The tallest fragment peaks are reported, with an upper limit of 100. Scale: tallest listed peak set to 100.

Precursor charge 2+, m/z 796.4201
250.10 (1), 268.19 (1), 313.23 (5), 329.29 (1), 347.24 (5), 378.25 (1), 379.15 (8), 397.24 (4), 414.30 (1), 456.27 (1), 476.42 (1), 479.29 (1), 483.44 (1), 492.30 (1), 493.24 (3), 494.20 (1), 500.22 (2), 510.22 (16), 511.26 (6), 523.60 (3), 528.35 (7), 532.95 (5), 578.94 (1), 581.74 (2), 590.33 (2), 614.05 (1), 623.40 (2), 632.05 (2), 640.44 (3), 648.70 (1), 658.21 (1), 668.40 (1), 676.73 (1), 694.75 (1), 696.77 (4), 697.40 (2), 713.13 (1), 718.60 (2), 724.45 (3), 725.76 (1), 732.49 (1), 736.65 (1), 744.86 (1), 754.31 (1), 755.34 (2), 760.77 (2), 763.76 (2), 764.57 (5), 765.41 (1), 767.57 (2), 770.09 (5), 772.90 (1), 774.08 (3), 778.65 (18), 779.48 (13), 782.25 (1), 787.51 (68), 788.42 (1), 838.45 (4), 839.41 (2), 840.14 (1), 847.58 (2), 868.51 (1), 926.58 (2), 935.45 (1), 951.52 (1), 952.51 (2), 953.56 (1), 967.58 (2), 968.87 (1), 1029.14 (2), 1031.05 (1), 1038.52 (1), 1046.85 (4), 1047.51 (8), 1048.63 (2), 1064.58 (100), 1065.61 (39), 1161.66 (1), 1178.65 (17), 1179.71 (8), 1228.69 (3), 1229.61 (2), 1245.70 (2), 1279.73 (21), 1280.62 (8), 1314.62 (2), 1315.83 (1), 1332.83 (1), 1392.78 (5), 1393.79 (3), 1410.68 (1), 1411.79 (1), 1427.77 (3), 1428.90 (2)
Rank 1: not identified

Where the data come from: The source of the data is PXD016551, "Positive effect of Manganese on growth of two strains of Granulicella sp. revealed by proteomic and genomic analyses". Species sampled: Granulicella sp. Experimental condition: strain: 5B5; genome: CP046444; material: cells (cytosolic protein extract); time: day 4 of growth; medium: PSYL5 medium. Digest: trypsin. Instrument: LTQ Orbitrap Velos (fragmentation by CID). Expect fragment mass errors of up to 0.5 m/z.